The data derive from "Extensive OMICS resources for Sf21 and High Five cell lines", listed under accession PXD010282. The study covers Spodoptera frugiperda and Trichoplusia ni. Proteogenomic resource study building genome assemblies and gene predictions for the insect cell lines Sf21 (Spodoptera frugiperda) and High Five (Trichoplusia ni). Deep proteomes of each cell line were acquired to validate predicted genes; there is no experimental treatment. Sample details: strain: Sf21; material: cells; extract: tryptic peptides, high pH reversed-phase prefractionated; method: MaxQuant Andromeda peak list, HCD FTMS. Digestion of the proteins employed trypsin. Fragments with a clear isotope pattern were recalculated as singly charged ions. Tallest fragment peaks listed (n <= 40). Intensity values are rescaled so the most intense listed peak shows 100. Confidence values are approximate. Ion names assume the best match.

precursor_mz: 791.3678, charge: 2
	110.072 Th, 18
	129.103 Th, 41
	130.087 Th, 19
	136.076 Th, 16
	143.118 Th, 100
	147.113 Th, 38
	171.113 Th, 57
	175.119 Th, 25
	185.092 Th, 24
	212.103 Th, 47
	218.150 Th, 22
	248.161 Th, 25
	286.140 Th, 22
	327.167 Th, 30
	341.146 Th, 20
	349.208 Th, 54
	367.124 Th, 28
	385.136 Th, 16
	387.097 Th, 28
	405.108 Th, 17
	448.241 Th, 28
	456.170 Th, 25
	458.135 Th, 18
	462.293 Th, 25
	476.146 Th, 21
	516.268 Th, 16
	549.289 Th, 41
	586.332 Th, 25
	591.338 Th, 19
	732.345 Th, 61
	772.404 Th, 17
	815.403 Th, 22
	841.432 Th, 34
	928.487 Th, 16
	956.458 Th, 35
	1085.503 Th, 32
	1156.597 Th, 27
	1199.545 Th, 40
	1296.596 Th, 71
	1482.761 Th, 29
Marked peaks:
147.113  y1
248.161  y2
349.208  y3
462.293  y4
591.338  y5
841.432  y7
956.458  y8
1085.503  y9
1199.545  y10
1296.596  y11
171.113  b2
286.140  b3
129.103  y1-H2O
130.087  y1-NH3
143.118  a2
212.103  internal-PN
341.146  internal-PNE
456.170  internal-DPNE
136.076  imm(Y)
Top candidate: AVDPNEDSYEITTK - firm, 99%
Formula: C67H104N16O28
Monoisotopic mass: 1580.7206 Da
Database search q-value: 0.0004